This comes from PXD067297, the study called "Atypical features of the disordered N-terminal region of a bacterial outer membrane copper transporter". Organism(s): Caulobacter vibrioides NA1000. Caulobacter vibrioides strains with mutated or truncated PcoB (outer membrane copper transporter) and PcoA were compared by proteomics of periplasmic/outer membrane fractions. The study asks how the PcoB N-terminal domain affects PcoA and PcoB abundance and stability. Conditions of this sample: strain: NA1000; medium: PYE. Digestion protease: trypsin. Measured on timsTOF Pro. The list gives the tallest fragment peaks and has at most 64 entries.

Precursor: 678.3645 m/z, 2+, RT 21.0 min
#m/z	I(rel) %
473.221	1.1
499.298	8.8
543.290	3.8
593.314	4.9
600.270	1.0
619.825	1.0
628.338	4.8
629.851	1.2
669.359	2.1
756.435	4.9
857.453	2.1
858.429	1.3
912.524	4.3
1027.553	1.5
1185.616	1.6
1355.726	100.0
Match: VATGDGVKEPLNR (confidence 99%)
Modifications: none; Formula: C57H98N18O20; Precursor error: -4.4 ppm; Matched intensity: 93%; Organism: Caulobacter vibrioides; Observed mass: 1354.714 Da; Order taken from the database: V1-A2, T3-G4, G6-V7, P10-R13
Annotation: [(1355.726, "precursor"), (499.298, "y(4)"), (593.314, "y(11)^2+"), (756.435, "y(6)"), (628.338, "y(5)"), (912.524, "y(8)"), (669.359, "precursor-H2O^2+"), (1185.616, "y(11)"), (1027.553, "y(9)"), (619.825, "y(12)-H2O^2+")]